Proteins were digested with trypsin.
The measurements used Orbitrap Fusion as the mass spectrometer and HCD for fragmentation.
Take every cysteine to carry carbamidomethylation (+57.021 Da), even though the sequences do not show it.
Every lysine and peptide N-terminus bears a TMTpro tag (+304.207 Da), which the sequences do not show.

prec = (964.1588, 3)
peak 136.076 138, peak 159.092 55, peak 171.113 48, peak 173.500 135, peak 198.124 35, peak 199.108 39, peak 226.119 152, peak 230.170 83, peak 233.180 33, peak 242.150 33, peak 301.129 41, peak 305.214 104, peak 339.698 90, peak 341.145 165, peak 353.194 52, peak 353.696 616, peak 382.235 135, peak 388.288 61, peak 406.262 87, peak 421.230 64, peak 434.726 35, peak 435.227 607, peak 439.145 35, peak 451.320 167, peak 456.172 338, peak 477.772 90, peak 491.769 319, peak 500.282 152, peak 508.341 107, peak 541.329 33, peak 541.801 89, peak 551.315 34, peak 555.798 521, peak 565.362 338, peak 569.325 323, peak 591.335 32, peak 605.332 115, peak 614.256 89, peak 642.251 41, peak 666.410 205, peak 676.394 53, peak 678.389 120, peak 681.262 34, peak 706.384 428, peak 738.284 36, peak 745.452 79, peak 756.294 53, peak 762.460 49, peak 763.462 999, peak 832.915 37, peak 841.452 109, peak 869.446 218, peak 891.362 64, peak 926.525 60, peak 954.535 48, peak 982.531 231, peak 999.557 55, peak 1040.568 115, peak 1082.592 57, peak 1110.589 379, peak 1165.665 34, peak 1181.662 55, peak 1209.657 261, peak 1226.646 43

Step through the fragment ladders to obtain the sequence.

The 3+ precursor ion, m/z 964.1588, has neutral mass 2889.455 Da.

Reading the y ions from the C-terminus, with water plus a proton (19.018) as the start:
y1 451.320: +432.302 = K(+304.21)
y2 508.341: +57.021 = G
y3 565.362: +57.021 = G
y4 666.410: +101.048 = T
y5 763.462: +97.052 = P
y6 926.525: +163.063 = Y
y(n) 1040.568: +114.043 = a mass that would fit N, or G + G
y(n) 1226.646: +186.078 = W
From the end of the y ladder to the whole peptide (MH+): 1663.82 = unidentified residues

b series, N-terminal end first, starting from the mass of a proton (1.007):
b1 406.262: +405.255 = T with the terminal +304.21
b2 569.325: +163.063 = Y
b3 706.384: +137.059 = H
b4 869.446: +163.062 = Y
b5 982.531: +113.085 = L/I
b6 1110.589: +128.058 = Q
b7 1209.657: +99.068 = V

Between the cleavages of b 1209.657 and y 1226.646, by the precursor mass: 455.17 = unidentified residues

Partial sequence: TYHYLQV[455.17]W[114.043]YPTGGK. L stands for leucine or isoleucine, which have the same mass.

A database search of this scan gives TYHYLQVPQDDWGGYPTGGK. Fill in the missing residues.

Gap 455.17 -> PQDD (455.165)
Gap 114.043 -> GG (114.043)
Calculated mass 2889.458 Da; observed 2889.455 Da.

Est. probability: 0.99
Ion assignments: 136.076 = immonium Y, 159.092 = immonium W, 171.113 = internal PT-CO, 198.124 = internal PQ-CO, 199.108 = internal PT, 226.119 = internal PQ, 242.150 = internal LQ, 301.129 = internal YH, 305.214 = tag ion, 341.145 = internal PQD, 353.696 = b3++, 382.235 = y5++, 406.262 = b1, 435.227 = b4++, 451.320 = y1, 456.172 = internal PQDD, 491.769 = b5++, 508.341 = y2, 541.329 = a2, 551.315 = b2-H2O, 555.798 = b6++, 565.362 = y3, 569.325 = b2, 605.332 = b7++, 642.251 = internal PQDDW, 666.410 = y4, 678.389 = a3, 706.384 = b3, 745.452 = y5-H2O, 763.462 = y5, 832.915 = b11++, 841.452 = a4, 869.446 = b4, 926.525 = y6, 954.535 = a5, 982.531 = b5, 1040.568 = y8, 1082.592 = a6, 1110.589 = b6, 1181.662 = a7, 1209.657 = b7, 1226.646 = y9